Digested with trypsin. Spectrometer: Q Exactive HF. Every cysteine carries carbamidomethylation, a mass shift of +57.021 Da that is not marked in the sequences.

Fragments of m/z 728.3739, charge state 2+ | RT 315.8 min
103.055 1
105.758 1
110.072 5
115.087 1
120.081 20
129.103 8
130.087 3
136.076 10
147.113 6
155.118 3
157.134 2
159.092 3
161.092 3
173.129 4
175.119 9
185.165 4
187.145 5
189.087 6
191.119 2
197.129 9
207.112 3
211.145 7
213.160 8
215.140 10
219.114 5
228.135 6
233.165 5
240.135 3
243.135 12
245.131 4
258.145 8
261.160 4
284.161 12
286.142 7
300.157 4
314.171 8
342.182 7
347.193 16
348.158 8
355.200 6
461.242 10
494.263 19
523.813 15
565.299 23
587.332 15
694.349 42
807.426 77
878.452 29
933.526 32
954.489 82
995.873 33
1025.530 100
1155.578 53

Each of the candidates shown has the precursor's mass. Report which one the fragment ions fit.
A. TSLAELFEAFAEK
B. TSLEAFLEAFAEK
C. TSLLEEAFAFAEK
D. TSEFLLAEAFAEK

Answer: B (TSLEAFLEAFAEK).

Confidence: high, 99%
Labelled peaks:
| m/z | ion |
|---|---|
| 147.113 | y1 |
| 347.193 | y3 |
| 494.263 | y4 |
| 565.299 | y5 |
| 694.349 | y6 |
| 807.426 | y7 |
| 954.489 | y8 |
| 1025.530 | y9 |
| 189.087 | b2 |
| 129.103 | y1-H2O |
| 130.087 | y1-NH3 |
| 258.145 | y2-H2O |
| 284.161 | b3-H2O |
| 161.092 | a2 |
| 191.119 | internal AF-CO |
| 215.140 | internal LE-CO |
| 219.114 | internal AF |
| 233.165 | internal FL-CO |
| 243.135 | internal LE |
| 261.160 | internal FL |
| 314.171 | internal LEA |
| 348.158 | internal EAF |
| 461.242 | internal LEAF |
| 120.081 | imm. F |